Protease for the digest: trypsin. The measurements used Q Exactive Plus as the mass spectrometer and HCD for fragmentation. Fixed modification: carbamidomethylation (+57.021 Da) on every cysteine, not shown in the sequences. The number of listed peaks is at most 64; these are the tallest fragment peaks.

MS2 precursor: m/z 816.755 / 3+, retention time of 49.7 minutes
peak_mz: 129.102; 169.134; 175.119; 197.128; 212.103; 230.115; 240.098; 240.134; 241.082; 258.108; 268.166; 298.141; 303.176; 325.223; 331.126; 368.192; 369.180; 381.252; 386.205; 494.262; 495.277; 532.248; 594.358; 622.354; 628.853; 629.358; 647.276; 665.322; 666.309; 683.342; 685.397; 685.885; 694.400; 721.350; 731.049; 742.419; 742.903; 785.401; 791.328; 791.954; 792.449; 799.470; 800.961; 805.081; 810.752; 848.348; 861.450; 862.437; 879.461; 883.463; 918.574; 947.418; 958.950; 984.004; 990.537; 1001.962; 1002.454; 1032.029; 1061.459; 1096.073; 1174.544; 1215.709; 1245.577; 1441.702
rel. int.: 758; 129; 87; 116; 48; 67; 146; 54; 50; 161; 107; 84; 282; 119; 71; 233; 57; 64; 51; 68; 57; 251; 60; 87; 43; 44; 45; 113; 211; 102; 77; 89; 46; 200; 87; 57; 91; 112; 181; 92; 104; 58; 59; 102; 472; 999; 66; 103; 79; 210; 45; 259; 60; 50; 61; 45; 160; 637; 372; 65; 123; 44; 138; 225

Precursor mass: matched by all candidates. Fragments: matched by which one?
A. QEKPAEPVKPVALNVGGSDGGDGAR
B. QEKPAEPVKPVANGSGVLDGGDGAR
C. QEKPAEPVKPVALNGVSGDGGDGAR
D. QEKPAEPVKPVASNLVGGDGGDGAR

A, namely QEKPAEPVKPVALNVGGSDGGDGAR. For the b and y ions, the match counts are 22 for A, 16 for B, 20 for C and 16 for D.

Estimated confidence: high, 99%
Peak assignments: 169.134: internal PV-CO; 175.119: y1; 197.128: internal PV; 230.115: a2; 240.098: b2-H2O; 241.082: b2-NH3; 258.108: b2; 268.166: internal PVA; 298.141: internal PAE; 303.176: y3; 325.223: internal PVK; 368.192: b3-H2O; 369.180: b3-NH3; 381.252: internal PVAL; 386.205: b3; 494.262: internal PAEPV; 495.277: b9-H2O++; 532.248: y6; 594.358: internal PVALNV; 622.354: internal PAEPVK; 628.853: b12-H2O++; 629.358: b12-H2O++ isotope; 647.276: y7; 665.322: b6-H2O; 666.309: b6-NH3; 683.342: b6; 685.397: b13-H2O++; 685.885: b13-NH3++; 694.400: b13++; 721.350: y16++; 731.049: y23+++; 742.419: b14-H2O++; 742.903: b14-NH3++; 785.401: y17++; 791.328: y9; 791.954: b15-H2O++; 792.449: b15-NH3++; 800.961: b15++; 810.752: parent-H2O+++; 848.348: y10; 861.450: b8-H2O; 862.437: b8-NH3; 879.461: b8; 883.463: y19++; 947.418: y11; 1032.029: y22++; 1061.459: y12; 1096.073: y23++; 1174.544: y13; 1245.577: y14; 1441.702: y16